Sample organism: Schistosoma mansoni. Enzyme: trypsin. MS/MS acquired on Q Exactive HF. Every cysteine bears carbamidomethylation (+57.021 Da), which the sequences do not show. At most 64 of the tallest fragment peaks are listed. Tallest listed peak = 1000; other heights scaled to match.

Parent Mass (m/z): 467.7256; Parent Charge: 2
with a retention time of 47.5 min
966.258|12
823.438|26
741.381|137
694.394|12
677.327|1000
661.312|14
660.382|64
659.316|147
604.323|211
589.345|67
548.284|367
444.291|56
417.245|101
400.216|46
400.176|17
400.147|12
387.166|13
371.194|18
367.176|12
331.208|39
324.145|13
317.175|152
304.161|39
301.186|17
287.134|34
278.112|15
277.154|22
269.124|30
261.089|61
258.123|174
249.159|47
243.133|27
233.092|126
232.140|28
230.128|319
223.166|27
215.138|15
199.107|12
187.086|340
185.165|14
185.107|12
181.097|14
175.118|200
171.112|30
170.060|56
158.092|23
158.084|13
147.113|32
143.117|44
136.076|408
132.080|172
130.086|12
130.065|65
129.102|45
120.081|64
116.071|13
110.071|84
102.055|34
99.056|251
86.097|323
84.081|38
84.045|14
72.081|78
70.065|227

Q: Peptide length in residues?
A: The peptide is 7 residues long.

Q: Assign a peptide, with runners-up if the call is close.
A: AWEMLER (99%)

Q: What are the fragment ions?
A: 84.05 immonium E-H2O, 86.10 immonium L/I, 102.06 immonium E, 158.09 y1-NH3+, 175.12 y1+, 215.14 int LE-CO, 230.13 a2+, 243.13 int LE, 258.12 b2+, 261.09 int EM, 287.13 y2-NH3+, 304.16 y2+, 387.17 b3+, 400.22 y3-NH3+, 417.25 y3+, 548.28 y4+, 659.32 y5-H2O+, 677.33 y5+
Probable co-eluting peptide: YNPTWHCIVGR (3+, m/z 468.23): 232.14 y2+, 278.11 b2+, 331.21 y3+, 444.29 y4+, 604.32 y5+, 741.38 y6+